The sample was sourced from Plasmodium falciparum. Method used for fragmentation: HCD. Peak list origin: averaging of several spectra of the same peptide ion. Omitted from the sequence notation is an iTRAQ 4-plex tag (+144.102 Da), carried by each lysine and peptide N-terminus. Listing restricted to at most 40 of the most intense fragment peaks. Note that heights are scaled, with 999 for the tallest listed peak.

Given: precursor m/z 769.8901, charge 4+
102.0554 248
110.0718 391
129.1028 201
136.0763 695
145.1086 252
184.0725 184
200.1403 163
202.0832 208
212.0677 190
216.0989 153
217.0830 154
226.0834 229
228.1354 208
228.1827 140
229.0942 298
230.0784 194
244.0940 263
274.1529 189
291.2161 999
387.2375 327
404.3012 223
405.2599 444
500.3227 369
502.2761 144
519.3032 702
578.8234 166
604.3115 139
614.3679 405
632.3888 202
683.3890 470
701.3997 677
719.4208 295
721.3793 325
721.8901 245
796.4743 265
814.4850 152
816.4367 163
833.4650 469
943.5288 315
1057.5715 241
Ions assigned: 102.0554: immonium E | 145.1086: whole tag | 184.0725: int(NS-H2O) | 200.1403: int(IN-CO) | 202.0832: int(NS) | 216.0989: int(TN) | 217.0830: int(SE) | 226.0834: int(EN-H2O) | 228.1354: int(IN) | 229.0942: int(NN) | 244.0940: int(EN) | 274.1529: b1 | 291.2161: y1 | 387.2375: b2 | 405.2599: y2 | 500.3227: b3 | 502.2761: y3-NH3 | 519.3032: y3 | 614.3679: b4 | 632.3888: y4 | 683.3890: b5-H2O | 701.3997: b5 | 719.4208: y5 | 796.4743: b6-H2O | 814.4850: b6 | 816.4367: y6-NH3 | 833.4650: y6 | 943.5288: b7 | 1057.5715: b8
Likeliest peptide: EIINSIENVSETNNNNSNINSINNK (0.99)
Chemical formula: C120[13C]6H210N38[15N]2O49 | Cleavages seen: 14 of 24